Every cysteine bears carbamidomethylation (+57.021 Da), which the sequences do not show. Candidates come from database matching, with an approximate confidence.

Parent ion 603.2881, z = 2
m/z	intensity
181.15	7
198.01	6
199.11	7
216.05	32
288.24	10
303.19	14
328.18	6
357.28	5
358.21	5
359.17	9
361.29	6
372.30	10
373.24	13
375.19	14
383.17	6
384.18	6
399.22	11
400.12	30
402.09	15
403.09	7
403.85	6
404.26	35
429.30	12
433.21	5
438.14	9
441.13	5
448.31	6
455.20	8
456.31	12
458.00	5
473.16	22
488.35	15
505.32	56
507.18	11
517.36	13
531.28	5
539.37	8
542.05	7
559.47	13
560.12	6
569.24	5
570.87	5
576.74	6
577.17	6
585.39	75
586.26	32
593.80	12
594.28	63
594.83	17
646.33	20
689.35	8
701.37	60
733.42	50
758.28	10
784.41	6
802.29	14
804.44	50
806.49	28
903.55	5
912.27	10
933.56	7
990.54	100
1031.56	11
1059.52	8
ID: SQGEASELTQR, almost certain, 99%
Mods: none
Molecular formula: C47H80N16O21
Mass error: -5.6 ppm
Cleavages seen: 9 of 10
Protein match: Uncharacterized protein (AB1Y20_021826, A0AB34JML6)
Residues: 49-59
Species: Prymnesium parvum
Residues the ladder does not order: S1-Q2
Peak labels:
b2-18 198.01
b2-17 199.11
b2 216.05
y2 303.19
b4-18 384.18
b4 402.09
y3 404.26
b5-18 455.20
b5 473.16
y4 517.36
precursor-18^2 594.28
y5 646.33
b7 689.35
y6 733.42
b8-18 784.41
b8 802.29
y7 804.44
b9 903.55
y8 933.56
y9 990.54
b10 1031.56

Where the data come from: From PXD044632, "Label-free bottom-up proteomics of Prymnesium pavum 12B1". The sample was obtained from Prymnesium parvum. The sample: strain: 12B1; material: lyophilized cell pellet; extract: tryptic peptides (urea/SDS lysate). Digestion was done with trypsin. Run on Orbitrap Fusion, fragmented with CID. Fragment m/z values are accurate only to about 0.5.